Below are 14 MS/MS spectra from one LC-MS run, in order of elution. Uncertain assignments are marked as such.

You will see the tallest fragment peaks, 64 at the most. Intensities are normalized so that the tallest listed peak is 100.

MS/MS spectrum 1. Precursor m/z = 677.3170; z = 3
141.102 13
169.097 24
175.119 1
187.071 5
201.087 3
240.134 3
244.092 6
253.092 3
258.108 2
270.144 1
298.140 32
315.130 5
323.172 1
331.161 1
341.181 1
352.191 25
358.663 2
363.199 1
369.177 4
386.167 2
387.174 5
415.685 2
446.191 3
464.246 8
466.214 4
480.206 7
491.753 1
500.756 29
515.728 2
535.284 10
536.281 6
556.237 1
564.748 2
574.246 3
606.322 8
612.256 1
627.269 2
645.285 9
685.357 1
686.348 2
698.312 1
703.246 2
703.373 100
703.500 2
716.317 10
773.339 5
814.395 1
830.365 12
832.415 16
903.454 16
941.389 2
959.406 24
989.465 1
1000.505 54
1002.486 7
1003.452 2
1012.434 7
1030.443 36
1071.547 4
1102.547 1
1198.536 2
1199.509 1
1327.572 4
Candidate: unknown
A peptide near this m/z would explain some peaks: KSDNGAAAGGEAPAEPAATTSR (3+, m/z 676.99): y1 175.119, b3 331.161, y3 363.199, y4 464.246, y5 535.284, y6 606.322, y7 703.373, y8 832.415, y9 903.454, y10 1000.505, y11 1071.547

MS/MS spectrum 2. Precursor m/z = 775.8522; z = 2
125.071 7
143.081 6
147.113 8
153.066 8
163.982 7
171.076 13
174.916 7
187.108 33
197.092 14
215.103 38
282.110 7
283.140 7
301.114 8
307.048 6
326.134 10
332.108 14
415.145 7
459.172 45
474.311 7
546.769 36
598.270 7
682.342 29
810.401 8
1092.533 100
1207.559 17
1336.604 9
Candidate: none found

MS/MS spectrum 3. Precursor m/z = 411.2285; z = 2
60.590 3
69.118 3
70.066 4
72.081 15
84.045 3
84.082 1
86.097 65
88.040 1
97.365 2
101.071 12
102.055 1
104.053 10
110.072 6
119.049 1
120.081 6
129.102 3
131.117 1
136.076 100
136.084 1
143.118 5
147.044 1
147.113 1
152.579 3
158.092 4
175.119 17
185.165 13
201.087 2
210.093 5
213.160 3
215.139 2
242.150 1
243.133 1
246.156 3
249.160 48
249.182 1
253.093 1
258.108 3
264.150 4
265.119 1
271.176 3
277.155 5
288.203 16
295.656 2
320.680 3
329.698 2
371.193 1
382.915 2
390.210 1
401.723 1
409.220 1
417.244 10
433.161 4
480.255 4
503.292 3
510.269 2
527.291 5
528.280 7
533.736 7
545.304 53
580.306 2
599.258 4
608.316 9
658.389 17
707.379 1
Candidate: GALYEIR [0.40] or GEALYLR [0.05]
The fragments do not clearly separate these candidates.
Peak identities under the best match: immonium E-H2O 84.045, immonium L/I 86.097, a2 101.071, immonium E 102.055, immonium Y 136.076, y1-NH3 158.092, y1 175.119, internal EI-CO 215.139, b3 242.150, internal EI 243.133, internal LY-CO 249.160, y2-NH3 271.176, internal LY 277.155, y2 288.203, y3 417.244, y4 580.306

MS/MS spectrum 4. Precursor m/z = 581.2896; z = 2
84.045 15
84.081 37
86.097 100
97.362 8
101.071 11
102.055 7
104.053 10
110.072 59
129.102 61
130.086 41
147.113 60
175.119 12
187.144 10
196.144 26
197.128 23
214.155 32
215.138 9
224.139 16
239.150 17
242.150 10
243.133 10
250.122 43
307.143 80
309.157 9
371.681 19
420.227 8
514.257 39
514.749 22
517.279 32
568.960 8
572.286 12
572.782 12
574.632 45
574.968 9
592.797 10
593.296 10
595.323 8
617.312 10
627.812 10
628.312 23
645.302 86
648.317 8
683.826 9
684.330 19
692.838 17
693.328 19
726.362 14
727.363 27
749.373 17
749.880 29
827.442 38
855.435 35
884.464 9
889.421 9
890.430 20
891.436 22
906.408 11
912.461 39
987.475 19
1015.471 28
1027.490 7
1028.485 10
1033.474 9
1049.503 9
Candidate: VREEMPLGCK [0.90]
Peak identities: immonium E-H2O 84.045, immonium K-NH3 84.081, immonium L/I 86.097, immonium E 102.055, immonium M 104.053, y1-H2O 129.102, y1-NH3 130.086, y1 147.113, b2-NH3 239.150, y2 250.122, y3 307.143, b6^2+ 371.681, y4 420.227, b4 514.257, y5 517.279, precursor-H2O^2+ 572.286, precursor-NH3^2+ 572.782, b5 645.302, y6 648.317, a7 827.442, b7 855.435, a8 884.464, y8 906.408, b8 912.461, a9 987.475, b9 1015.471

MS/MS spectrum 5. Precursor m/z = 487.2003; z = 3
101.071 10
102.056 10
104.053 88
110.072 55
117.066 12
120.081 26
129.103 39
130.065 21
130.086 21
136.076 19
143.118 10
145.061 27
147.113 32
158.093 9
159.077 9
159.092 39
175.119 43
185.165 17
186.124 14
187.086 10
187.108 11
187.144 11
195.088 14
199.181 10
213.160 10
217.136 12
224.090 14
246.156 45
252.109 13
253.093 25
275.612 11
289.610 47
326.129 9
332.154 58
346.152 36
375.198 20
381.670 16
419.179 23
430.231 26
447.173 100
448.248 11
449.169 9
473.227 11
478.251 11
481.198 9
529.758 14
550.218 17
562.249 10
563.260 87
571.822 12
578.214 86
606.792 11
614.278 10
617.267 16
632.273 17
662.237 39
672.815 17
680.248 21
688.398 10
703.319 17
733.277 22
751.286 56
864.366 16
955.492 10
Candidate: DHGHM[+15.9949]LACGM[+15.9949]EAR [0.90]
Peak identities: immonium E 102.056, immonium M 104.053, immonium H 110.072, y1-NH3 158.093, y1 175.119, b4^2+ 224.090, y2 246.156, b2 253.093, y3 375.198, a4 419.179, b4 447.173, precursor-H2O^3+ 481.198

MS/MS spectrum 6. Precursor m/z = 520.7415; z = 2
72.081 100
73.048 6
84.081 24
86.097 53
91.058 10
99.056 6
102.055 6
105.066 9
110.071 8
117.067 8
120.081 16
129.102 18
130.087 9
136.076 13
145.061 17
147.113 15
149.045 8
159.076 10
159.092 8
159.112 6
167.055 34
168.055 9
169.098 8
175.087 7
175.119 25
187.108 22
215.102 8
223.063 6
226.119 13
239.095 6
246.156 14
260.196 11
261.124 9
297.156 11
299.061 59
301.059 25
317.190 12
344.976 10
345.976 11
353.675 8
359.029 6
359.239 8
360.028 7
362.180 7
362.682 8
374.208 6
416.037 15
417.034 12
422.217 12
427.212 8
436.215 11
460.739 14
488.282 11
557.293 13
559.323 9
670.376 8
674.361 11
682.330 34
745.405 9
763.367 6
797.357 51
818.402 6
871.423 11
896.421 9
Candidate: unknown

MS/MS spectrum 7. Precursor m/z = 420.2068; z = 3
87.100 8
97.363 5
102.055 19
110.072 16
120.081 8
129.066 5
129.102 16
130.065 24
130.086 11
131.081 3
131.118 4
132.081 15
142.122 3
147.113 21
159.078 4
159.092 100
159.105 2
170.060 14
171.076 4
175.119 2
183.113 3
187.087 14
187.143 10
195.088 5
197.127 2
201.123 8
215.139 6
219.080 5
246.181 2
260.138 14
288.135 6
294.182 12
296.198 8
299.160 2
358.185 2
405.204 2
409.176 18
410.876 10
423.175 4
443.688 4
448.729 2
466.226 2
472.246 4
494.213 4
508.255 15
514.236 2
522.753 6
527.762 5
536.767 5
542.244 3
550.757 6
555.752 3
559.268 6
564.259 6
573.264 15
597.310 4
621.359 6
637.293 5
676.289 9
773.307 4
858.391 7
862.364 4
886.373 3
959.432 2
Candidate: no reliable match

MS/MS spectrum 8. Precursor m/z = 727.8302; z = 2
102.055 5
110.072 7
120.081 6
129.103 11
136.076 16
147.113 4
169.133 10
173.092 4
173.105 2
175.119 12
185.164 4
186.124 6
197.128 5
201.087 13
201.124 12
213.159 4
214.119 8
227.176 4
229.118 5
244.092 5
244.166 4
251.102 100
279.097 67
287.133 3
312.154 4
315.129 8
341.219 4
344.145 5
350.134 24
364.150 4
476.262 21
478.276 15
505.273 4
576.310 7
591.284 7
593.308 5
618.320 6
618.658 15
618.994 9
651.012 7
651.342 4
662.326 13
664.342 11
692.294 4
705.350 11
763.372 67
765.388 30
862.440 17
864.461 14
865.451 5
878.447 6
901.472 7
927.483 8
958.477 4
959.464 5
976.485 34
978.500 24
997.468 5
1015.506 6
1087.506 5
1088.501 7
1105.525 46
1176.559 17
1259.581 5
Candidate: no peptide assigned
A peptide near this m/z would explain some peaks: ILNVVGEPVDEGGPVEATQTR (3+, m/z 727.38): y1 175.119, b2 227.176, b3 341.219, y4 505.273, y5 576.310, y6 705.350, y8 901.472, y12 1259.581

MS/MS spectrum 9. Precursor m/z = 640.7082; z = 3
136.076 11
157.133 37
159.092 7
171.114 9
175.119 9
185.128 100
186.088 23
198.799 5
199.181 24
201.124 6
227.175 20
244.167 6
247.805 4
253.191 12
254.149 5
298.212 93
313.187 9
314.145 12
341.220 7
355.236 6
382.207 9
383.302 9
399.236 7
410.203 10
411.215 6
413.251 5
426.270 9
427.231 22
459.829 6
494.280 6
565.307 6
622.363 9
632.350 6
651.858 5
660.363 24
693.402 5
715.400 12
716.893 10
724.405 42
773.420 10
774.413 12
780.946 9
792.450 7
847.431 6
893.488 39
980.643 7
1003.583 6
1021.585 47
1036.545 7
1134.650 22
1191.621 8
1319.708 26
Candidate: not identified

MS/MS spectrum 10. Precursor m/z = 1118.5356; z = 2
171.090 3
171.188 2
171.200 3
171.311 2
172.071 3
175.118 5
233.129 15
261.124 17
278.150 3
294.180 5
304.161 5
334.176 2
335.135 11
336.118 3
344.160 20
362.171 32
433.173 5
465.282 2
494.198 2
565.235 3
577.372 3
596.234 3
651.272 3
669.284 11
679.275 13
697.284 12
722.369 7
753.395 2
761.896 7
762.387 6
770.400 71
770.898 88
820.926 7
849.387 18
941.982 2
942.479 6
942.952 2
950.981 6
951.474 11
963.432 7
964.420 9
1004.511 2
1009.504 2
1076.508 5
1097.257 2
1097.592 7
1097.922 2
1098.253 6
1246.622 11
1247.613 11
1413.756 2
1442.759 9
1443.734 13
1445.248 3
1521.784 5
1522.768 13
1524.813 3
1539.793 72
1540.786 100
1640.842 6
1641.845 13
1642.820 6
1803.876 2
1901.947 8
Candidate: unknown

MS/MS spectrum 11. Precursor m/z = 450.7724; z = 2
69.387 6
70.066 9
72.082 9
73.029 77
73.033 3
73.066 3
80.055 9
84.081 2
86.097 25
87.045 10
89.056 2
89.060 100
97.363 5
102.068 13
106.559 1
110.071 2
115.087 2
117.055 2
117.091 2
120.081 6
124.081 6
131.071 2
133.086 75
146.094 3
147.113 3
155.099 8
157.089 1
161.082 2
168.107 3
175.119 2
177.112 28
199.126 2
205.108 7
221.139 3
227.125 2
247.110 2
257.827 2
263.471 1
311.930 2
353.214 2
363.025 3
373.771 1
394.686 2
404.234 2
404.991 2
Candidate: none found

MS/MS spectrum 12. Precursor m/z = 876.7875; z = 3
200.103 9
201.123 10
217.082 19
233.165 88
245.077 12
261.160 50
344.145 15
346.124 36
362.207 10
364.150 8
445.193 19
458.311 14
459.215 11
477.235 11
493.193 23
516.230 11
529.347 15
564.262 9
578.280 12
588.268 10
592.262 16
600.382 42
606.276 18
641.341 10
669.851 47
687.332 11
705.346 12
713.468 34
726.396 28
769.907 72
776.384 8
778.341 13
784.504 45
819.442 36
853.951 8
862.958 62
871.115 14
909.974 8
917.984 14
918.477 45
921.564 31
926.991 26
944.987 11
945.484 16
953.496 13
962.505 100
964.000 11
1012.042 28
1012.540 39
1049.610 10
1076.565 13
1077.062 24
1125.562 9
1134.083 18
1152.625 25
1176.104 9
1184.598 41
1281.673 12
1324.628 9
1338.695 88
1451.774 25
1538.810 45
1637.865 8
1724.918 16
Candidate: IFTDEVAQSVSIGECQHAIAAGLIR [0.90]
Peak identities: internal AQ 200.103, internal SI 201.123, internal TD 217.082, a2 233.165, internal DE 245.077, b2 261.160, internal DEV 344.145, internal TDE 346.124, b3 362.207, internal FTD 364.150, internal TDEV 445.193, y4 458.311, b4 477.235, internal FTDE 493.193, y5 529.347, a5 578.280, b5-H2O 588.268, y6 600.382, b5 606.276, y12^2+ 641.341, y13^2+ 669.851, b6-H2O 687.332, b6 705.346, y7 713.468, y14^2+ 726.396, y15^2+ 769.907, b7 776.384, y8 784.504, y16^2+ 819.442, y17-H2O^2+ 853.951, y17^2+ 862.958, precursor-NH3^3+ 871.115, y18-H2O^2+ 917.984, y18-NH3^2+ 918.477, y9 921.564, y18^2+ 926.991, y19-H2O^2+ 953.496, y19^2+ 962.505, y20^2+ 1012.042, y20^2+ isotope 1012.540, y10 1049.610, y21^2+ 1076.565, y21^2+ isotope 1077.062, y22-NH3^2+ 1125.562, y22^2+ 1134.083, y11 1152.625, y23^2+ 1184.598, y12 1281.673, y13 1338.695, y14 1451.774, y15 1538.810, y16 1637.865, y17 1724.918

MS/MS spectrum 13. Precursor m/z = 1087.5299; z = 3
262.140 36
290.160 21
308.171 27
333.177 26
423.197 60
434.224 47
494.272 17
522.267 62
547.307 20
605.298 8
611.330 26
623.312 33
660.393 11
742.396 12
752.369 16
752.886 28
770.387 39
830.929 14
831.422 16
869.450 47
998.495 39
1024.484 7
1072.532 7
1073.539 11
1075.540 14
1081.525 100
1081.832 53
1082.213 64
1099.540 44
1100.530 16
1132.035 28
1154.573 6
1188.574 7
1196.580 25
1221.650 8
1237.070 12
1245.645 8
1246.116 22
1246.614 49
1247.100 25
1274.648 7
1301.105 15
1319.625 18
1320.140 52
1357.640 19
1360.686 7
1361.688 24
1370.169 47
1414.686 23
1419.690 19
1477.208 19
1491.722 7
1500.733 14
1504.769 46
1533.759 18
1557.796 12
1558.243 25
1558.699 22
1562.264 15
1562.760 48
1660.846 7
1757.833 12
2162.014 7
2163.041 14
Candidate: none found

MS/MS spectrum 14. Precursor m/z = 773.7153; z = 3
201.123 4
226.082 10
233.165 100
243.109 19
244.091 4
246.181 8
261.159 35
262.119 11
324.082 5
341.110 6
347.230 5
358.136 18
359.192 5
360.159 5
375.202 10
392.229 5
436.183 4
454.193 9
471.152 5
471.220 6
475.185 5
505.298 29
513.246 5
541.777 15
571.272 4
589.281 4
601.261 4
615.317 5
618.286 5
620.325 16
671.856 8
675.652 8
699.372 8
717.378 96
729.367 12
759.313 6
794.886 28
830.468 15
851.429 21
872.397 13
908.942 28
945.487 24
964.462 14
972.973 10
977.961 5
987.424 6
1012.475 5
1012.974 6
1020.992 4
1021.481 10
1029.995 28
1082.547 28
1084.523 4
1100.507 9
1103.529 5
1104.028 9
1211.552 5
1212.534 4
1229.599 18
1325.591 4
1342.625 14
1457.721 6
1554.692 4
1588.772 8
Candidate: none found

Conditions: The sample was sourced from Paracoccus denitrificans SD1. Proteolytic enzyme: trypsin. Spectra were acquired by HCD fragmentation; the instrument was Orbitrap Exploris 480.